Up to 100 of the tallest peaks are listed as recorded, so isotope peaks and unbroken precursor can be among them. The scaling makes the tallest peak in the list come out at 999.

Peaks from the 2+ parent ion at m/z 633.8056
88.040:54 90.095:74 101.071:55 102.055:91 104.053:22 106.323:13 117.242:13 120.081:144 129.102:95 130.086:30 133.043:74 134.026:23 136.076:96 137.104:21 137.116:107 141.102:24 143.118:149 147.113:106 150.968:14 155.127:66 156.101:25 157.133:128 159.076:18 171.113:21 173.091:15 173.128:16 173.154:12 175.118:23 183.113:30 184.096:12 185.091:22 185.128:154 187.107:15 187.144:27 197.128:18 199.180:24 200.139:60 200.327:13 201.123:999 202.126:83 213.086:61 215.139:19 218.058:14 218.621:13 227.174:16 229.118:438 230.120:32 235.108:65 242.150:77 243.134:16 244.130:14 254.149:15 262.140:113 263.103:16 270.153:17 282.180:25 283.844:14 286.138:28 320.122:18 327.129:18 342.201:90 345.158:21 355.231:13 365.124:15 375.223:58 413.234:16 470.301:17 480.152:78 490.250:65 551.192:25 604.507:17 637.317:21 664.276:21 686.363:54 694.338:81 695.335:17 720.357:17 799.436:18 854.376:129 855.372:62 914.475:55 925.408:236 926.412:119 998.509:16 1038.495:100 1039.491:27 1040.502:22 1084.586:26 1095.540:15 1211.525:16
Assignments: 88.040 = a1 | 120.081 = immonium F | 129.102 = y1-H2O | 130.086 = y1-NH3 | 133.043 = immonium C(cam) | 147.113 = y1 | 157.133 = internal IA-CO | 185.128 = internal IA | 199.180 = internal II-CO | 201.123 = a2 | 202.126 = a2 iso1 | 218.058 = internal C(cam)G | 227.174 = internal II | 229.118 = b2 | 230.120 = b2 iso1 | 235.108 = internal FD-CO | 244.130 = y2-H2O | 262.140 = y2 | 263.103 = internal FD | 320.122 = internal GFD | 342.201 = b3 | 345.158 = internal IAC(cam) | 375.223 = y3 | 413.234 = b4 | 480.152 = internal C(cam)GFD | 490.250 = y4 | 637.317 = y5 | 694.338 = y6 | 695.335 = y6 iso1 | 854.376 = y7 | 855.372 = y7 iso1 | 925.408 = y8 | 926.412 = y8 iso1 | 1038.495 = y9 | 1039.491 = y9 iso1 | 1040.502 = y9 iso2
Putative peptide: DIIAC(cam)GFDIN(deam)K [99%]
Elemental formula: C55H87N13O19S | Calculated mass: 1265.5962 Da | Mass error: +0.4 ppm | Share of listed intensity explained: 69% | Order not fixed by the main ion series: D1-I2

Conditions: Source organism: Homo sapiens. Conditions of this sample: material: ectopic endometriotic stromal cells; method: SILAC spike-in standard, Q Exactive LC-MS/MS. The peptides come from proteins digested with trypsin. The spectra were recorded with HCD fragmentation.